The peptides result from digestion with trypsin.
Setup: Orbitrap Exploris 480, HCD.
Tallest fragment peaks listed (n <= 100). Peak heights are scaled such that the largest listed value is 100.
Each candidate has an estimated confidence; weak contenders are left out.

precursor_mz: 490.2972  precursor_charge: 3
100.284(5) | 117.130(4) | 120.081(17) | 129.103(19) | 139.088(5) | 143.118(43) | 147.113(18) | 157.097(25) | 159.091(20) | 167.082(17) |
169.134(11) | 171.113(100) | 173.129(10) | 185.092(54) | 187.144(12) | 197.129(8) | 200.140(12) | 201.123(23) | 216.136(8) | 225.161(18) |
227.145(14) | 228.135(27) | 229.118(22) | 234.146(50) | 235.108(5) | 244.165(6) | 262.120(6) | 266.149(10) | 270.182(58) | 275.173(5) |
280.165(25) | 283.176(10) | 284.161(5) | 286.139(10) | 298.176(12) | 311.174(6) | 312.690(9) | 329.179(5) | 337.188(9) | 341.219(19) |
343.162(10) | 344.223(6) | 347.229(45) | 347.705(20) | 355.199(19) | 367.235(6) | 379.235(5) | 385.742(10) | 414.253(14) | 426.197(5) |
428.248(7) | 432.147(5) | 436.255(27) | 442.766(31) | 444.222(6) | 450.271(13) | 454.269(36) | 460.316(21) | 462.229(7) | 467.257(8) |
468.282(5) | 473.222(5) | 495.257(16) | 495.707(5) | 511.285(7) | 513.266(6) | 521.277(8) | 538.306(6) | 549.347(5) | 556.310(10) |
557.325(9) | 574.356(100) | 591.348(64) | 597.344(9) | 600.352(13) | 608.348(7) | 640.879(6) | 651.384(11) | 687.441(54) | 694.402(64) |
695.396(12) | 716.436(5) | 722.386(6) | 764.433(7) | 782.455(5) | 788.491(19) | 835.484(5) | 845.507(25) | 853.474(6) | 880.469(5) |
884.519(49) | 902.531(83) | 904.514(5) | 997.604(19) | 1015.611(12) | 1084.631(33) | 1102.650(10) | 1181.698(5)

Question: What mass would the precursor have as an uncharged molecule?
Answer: Taking the proton mass 1.00728 off the m/z and then multiplying by 3 gives 1467.870 Da.

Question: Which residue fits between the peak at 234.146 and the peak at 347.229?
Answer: Spacing 113.083 -> leucine or isoleucine (L/I), residue mass 113.084.

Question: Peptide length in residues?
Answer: 15 residues.

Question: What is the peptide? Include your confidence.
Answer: VAVPSIGGTINILSK
Reliability: 99%

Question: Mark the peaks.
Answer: [(129.103, "y1-H2O"), (143.118, "a2"), (147.113, "y1"), (157.097, "internal PS-CO"), (167.082, "internal PS-H2O"), (169.134, "internal VP-CO"), (171.113, "b2"), (173.129, "internal SI-CO"), (185.092, "internal PS"), (197.129, "internal VP"), (200.140, "internal IN-CO"), (201.123, "internal SI"), (216.136, "y2-H2O"), (228.135, "internal IN"), (234.146, "y2"), (266.149, "internal VPS-H2O"), (270.182, "b3"), (280.165, "internal PSI-H2O"), (284.161, "internal VPS"), (298.176, "internal PSI"), (341.219, "internal INI"), (344.223, "y6^2"), (347.229, "y3"), (355.199, "internal AVPS"), (367.235, "b4"), (385.742, "y7-H2O^2"), (414.253, "y8-H2O^2"), (436.255, "b5-H2O"), (442.766, "y9-H2O^2"), (454.269, "b5"), (460.316, "y4"), (513.266, "internal PSIGGT"), (549.347, "b6-H2O"), (557.325, "y5-NH3"), (574.356, "y5"), (591.348, "y12-H2O^2"), (600.352, "y12^2"), (640.879, "y13-H2O^2"), (687.441, "y6"), (764.433, "b9-H2O"), (788.491, "y7"), (845.507, "y8"), (884.519, "y9-H2O"), (902.531, "y9"), (997.604, "y10-H2O"), (1015.611, "y10"), (1084.631, "y11-H2O"), (1102.650, "y11"), (1181.698, "y12-H2O")]